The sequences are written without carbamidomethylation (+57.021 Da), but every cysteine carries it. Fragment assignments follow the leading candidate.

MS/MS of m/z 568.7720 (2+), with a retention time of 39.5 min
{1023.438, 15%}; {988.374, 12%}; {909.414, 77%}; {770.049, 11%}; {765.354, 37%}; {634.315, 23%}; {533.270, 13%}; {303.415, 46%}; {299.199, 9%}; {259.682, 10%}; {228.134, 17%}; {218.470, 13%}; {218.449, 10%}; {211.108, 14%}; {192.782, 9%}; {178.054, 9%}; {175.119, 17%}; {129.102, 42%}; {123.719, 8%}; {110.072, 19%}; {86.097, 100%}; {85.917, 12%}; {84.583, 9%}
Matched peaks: y1 +R at 175.119; y4 +QTE at 533.270; y5 +T at 634.315; y6 +M at 765.354; y8 +GS at 909.414; b2 +LN at 228.134; b2-NH3 at 211.108; imm L/I at 86.097
Call: LNGSMTQTER 99%
Modifications: none
Calculated mass: 1135.5292 Da
Error: +0.2 ppm
Intensity explained: 56%
Backbone bonds with an ion: 5 of 9
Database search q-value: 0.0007
Protein's organism: Drosophila virilis
Order taken from the database: L1-N2, G3-S4, Q7-E9

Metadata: This sample is of Drosophila virilis origin. Sample conditions: treatment: FLAG pull-down of MSL2vir-FLAG; extract: anti-FLAG affinity purification, on-bead tryptic digest. The protein sample was treated with trypsin for digestion. Instrument used: Q Exactive HF. Fragmentation used: HCD.